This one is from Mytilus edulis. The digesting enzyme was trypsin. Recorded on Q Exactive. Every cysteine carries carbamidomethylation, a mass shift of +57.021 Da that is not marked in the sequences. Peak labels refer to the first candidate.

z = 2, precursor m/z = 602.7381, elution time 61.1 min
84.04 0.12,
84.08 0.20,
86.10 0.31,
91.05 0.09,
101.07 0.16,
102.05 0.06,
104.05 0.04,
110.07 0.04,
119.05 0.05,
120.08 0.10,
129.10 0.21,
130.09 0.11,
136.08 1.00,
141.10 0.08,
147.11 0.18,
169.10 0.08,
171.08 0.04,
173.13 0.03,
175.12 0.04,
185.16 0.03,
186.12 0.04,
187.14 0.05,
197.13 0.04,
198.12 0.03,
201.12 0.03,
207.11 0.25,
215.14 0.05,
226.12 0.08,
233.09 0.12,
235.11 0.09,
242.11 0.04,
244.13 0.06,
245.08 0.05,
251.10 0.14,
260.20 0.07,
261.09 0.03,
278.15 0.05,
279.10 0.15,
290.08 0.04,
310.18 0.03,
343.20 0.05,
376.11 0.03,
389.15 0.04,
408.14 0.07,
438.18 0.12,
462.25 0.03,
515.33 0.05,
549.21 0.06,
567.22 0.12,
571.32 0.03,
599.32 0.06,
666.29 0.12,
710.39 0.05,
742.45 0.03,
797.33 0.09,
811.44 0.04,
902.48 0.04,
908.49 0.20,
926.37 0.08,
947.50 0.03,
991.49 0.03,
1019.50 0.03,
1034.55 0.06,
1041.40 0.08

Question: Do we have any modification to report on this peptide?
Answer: No.

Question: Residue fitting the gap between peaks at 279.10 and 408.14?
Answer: They sit 129.04 apart, and that matches glutamate (E) (residue mass 129.04).

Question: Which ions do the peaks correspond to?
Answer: {"84.04": "imm(E-H2O)", "84.08": "imm(K-NH3)", "102.05": "imm(E)", "104.05": "imm(M)", "129.10": "y1-H2O", "130.09": "y1-NH3", "136.08": "imm(Y)", "147.11": "y1", "245.08": "int. DE", "251.10": "a2", "261.09": "b2-H2O", "278.15": "y2", "279.10": "b2", "290.08": "int. EC", "376.11": "int. DEM", "389.15": "int. VEC", "408.14": "b3", "438.18": "y3", "549.21": "y4-H2O", "567.22": "y4", "666.29": "y5", "797.33": "y6", "926.37": "y7", "1041.40": "y8"}

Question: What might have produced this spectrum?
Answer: YDEMVECMK
Confidence: high

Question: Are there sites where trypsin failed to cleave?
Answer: No missed cleavages.

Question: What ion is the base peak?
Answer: The peak at m/z 136.08 is the ion imm(Y), which here means the immonium ion of tyrosine.